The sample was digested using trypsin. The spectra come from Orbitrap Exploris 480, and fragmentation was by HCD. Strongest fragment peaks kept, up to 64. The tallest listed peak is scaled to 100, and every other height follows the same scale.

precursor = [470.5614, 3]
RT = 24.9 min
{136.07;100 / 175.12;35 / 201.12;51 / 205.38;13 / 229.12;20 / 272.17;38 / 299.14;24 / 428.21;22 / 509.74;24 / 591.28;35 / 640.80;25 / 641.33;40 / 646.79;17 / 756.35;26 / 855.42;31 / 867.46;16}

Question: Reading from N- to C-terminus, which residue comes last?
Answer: The residue is arginine (R).

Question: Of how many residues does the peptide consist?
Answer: It has 11 residues.

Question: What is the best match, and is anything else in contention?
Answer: VEYYVDHTIDR
Conf.: confident
Could also be: none

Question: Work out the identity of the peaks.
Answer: [(136.07, "immonium Y"), (175.12, "y1"), (201.12, "a2"), (229.12, "b2"), (428.21, "y7(2+)"), (509.74, "y8(2+)"), (591.28, "y9(2+)"), (641.33, "y5"), (646.79, "y10-H2O(2+)"), (756.35, "y6"), (855.42, "y7")]